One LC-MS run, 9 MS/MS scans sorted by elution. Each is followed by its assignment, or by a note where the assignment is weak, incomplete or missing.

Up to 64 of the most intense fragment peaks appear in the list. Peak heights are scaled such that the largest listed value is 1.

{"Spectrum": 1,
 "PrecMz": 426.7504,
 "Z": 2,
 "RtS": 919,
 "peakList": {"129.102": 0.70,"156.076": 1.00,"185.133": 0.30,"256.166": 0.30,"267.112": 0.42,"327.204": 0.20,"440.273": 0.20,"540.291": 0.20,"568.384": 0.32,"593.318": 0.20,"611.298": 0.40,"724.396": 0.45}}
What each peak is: y6 (724.396)
Candidate: KIFSTTR
Assignment confidence: 60%
Not ruled out: another sequence or form (confidence 40%)

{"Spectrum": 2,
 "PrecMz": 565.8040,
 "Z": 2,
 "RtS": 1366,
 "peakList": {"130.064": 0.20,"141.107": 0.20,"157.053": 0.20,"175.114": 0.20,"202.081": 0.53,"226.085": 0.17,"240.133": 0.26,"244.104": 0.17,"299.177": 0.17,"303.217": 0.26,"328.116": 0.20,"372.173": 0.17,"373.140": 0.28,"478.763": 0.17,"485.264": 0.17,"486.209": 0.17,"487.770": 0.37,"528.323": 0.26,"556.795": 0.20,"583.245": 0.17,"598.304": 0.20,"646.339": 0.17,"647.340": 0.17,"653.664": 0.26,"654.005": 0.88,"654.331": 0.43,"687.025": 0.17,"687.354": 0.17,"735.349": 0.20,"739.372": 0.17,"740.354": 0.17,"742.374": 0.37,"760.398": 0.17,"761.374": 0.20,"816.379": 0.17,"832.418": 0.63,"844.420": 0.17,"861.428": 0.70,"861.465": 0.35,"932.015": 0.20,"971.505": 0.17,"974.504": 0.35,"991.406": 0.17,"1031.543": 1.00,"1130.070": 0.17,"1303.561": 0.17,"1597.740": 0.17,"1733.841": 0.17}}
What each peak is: y5 (646.339), y6 (760.398), y7 (861.428), y8 (974.504), y8²⁺ (487.770), y9 (1031.543), b5 (485.264), y6-H2O (742.374), y7-NH3 (844.420), y8-H2O²⁺ (478.763), prec-H2O²⁺ (556.795), int. EEL (372.173)
Candidate: VGLTNEELQK
Assignment confidence: 30%
Not ruled out: another sequence or form (confidence 70%)

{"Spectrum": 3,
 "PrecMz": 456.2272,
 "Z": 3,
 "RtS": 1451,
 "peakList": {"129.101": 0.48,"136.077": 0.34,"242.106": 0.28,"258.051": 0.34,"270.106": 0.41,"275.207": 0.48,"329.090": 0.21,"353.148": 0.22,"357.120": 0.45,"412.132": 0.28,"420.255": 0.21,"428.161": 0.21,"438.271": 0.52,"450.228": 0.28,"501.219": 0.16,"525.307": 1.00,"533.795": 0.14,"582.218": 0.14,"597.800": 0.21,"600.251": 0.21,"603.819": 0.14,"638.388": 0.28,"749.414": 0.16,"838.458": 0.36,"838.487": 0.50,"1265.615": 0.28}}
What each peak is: y2 (275.207), y3 (438.271), y4 (525.307), y1-H2O (129.101), prec-H2O³⁺ (450.228), imm. Y (136.077)
Candidate: NQEELNNSYKK
Assignment confidence: 35%
Not ruled out: another sequence or form (confidence 65%)

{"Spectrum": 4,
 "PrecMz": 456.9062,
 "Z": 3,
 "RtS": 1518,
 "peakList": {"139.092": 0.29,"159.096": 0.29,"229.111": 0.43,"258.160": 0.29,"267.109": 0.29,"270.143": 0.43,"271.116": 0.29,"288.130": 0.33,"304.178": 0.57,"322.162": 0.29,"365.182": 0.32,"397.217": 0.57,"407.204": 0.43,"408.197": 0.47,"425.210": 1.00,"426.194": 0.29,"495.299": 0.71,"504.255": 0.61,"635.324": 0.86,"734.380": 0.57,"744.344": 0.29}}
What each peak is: none
Candidate: no confident match

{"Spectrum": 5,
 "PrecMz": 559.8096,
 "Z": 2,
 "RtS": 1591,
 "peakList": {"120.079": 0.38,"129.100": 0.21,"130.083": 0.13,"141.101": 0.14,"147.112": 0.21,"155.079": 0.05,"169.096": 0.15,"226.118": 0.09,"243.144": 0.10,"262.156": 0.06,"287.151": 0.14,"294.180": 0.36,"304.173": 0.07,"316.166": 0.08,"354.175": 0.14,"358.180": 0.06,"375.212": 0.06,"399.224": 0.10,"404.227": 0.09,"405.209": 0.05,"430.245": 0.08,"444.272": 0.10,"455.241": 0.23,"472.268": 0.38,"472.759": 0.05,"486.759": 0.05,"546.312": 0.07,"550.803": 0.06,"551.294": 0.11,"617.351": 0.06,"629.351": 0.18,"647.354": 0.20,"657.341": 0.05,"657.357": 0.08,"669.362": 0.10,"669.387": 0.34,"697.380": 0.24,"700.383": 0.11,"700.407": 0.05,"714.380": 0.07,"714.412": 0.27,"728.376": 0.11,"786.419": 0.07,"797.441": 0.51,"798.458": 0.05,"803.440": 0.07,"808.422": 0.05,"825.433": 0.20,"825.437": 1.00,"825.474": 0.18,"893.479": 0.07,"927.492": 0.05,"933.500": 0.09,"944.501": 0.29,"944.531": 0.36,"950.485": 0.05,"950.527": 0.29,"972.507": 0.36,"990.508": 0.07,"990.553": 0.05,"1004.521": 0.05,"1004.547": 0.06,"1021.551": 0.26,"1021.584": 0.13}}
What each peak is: none
Candidate: unidentified

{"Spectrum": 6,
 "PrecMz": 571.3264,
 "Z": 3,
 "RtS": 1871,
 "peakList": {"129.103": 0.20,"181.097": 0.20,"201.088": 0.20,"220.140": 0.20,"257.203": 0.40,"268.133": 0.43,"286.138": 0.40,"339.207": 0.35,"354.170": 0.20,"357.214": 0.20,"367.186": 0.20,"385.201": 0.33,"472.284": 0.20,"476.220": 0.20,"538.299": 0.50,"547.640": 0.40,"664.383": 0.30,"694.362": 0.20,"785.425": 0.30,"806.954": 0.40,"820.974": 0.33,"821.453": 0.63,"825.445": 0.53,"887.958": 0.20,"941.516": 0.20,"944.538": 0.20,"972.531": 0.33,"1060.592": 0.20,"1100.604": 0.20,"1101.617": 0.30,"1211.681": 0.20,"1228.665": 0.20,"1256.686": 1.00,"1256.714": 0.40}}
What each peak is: none
Candidate: unknown

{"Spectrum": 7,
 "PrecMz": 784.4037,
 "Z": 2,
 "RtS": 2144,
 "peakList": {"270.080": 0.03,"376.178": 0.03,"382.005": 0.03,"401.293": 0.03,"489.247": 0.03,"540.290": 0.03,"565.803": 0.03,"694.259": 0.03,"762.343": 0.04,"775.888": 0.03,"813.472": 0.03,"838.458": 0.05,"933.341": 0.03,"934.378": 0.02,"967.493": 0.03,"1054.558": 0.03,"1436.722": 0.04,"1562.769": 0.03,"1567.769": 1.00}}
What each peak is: y7 (838.458), y8 (967.493), y9 (1054.558), prec-NH3²⁺ (775.888)
Candidate: (ac)-M(ox)PKVSEDHLAARR
Assignment confidence: 60%
Not ruled out: M(ox)PK(ac)VSEDHLAARR (confidence 5%); another sequence or form (confidence 35%)
These differ only in where the modification sits.

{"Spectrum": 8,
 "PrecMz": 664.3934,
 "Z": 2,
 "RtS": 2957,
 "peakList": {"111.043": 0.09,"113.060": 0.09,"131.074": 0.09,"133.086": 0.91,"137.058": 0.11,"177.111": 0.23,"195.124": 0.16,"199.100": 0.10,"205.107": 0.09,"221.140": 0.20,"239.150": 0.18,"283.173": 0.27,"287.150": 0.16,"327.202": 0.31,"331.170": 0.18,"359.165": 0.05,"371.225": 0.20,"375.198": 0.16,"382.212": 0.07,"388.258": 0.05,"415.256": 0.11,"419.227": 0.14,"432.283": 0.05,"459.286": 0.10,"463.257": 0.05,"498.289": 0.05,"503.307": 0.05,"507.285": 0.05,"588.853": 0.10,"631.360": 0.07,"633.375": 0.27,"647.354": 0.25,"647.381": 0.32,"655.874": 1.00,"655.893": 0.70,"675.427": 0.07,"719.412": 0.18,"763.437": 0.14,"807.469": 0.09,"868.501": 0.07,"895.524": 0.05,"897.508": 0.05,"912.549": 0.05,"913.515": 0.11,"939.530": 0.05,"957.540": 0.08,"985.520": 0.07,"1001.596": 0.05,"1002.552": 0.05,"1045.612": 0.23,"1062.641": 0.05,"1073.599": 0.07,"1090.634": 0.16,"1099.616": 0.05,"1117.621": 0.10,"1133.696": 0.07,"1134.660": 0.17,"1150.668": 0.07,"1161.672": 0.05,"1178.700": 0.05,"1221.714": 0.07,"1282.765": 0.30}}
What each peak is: none
Candidate: unknown

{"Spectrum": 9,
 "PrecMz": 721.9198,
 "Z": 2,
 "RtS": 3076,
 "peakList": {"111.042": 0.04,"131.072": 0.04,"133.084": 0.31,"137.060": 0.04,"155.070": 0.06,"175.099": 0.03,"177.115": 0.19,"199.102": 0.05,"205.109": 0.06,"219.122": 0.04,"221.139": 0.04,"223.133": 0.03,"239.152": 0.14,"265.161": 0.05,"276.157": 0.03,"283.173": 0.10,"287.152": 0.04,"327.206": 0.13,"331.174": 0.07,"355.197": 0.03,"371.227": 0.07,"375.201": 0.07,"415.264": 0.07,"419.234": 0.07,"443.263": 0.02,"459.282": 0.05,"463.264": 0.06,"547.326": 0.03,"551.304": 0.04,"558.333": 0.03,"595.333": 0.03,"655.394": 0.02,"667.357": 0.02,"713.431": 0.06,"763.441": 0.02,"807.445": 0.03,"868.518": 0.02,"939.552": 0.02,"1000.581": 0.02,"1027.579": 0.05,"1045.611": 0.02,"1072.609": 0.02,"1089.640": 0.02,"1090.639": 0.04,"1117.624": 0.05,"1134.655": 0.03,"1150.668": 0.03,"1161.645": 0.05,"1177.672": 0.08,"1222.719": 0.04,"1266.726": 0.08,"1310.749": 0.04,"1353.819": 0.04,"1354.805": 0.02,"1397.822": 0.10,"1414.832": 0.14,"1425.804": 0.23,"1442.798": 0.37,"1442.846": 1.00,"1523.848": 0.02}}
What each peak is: none
Candidate: no peptide assigned

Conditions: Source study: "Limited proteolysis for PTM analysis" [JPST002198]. Proteolysis: trypsin. Run on TripleTOF 5600.